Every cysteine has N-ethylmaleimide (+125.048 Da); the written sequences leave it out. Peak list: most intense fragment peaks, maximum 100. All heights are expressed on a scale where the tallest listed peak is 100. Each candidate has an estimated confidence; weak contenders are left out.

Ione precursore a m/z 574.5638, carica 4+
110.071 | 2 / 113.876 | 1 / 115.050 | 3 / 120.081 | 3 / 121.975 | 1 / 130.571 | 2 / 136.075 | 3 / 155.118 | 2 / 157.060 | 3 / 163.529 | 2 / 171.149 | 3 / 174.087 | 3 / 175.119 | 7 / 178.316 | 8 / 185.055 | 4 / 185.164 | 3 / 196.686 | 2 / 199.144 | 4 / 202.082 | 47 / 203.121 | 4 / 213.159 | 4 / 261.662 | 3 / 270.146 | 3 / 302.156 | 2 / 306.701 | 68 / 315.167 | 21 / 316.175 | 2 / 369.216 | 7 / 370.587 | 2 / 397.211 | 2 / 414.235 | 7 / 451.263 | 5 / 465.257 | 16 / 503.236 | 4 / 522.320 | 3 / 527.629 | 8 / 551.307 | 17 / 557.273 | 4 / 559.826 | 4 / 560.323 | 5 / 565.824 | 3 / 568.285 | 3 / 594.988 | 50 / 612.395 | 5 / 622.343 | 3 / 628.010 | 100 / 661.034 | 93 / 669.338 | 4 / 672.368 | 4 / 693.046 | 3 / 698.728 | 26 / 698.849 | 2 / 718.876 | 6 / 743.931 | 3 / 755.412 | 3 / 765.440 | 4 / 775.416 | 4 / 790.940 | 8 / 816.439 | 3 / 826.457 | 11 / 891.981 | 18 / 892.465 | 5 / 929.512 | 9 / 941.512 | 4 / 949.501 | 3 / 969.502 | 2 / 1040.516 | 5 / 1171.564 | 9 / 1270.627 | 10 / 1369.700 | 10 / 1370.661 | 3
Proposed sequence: SNIVVMAATNRPNSIDPALRR
Estimated probability: 90%
Other possibilities: none close
Modifications: none | Molecular formula: C96H167N33O30S | Error: -0.7 ppm | Share of listed intensity explained: 73% | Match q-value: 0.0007 | Measured neutral mass: 2294.226 Da
Fragment ions: 171.15 (internal VV-CO), 174.09 (a2), 175.12 (y1), 185.06 (b2-NH3), 185.16 (internal IV-CO), 199.14 (internal VV), 202.08 (b2), 213.16 (internal IV), 302.16 (internal VMA), 306.70 (y5^2), 315.17 (b3), 397.21 (b4-NH3), 414.24 (b4), 527.63 (y14^3), 551.31 (y15^3), 594.99 (y16^3), 612.40 (y5), 628.01 (y17^3), 661.03 (y18^3), 698.73 (y19^3), 755.41 (y13^2), 790.94 (y14^2), 826.46 (y15^2), 891.98 (y16^2), 941.51 (y17^2)

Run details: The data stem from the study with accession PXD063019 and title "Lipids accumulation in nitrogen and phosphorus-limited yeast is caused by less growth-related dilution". Species in the dataset: Yarrowia lipolytica and Rhodotorula toruloides. Conditions of this sample: strain: IFO0880; material: cells; method: label-free data-dependent acquisition, Orbitrap Fusion Lumos. Peptides were generated by digestion with trypsin. Ions fragmented via HCD.